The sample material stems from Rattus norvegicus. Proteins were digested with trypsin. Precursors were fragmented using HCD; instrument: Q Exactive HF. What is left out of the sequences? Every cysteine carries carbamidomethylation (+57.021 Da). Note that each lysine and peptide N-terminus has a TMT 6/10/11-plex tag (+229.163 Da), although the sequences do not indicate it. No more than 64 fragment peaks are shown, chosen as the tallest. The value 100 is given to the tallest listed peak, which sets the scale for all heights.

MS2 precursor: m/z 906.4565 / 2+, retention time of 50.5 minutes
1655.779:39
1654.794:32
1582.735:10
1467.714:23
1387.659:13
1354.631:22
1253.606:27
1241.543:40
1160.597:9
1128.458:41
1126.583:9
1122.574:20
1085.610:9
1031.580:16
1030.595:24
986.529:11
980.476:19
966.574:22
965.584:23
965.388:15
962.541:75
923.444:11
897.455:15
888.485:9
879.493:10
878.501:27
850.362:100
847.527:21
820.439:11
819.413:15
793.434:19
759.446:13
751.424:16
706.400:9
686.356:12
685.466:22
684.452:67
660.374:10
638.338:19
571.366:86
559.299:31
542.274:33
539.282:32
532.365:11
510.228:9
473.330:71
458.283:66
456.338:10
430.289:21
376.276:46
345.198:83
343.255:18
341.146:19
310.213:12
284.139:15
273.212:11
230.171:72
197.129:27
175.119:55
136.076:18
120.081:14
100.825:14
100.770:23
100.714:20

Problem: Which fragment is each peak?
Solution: y1 +R = 175.119 | y4 +PWT = 559.299 | y6 +CM = 850.362 | y7 +D = 965.388 | y8 +Y = 1128.458 | y9 +L = 1241.543 | y10 +L = 1354.631 | y11 +L = 1467.714 | b1 +D = 345.198 | b2 +L = 458.283 | b3 +L = 571.366 | b4 +L = 684.452 | b6 +YD = 962.541 | b7 +C = 1122.574 | b8 +M = 1253.606 | y4-NH3 = 542.274 | a2 = 430.289 | precursor-H2O²⁺ = 897.455 | int PW = 284.139 | immonium Y = 136.076 | intact tag = 230.171

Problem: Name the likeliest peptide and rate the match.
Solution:
1. DLLLYDCMPWTR (confidence 0.99)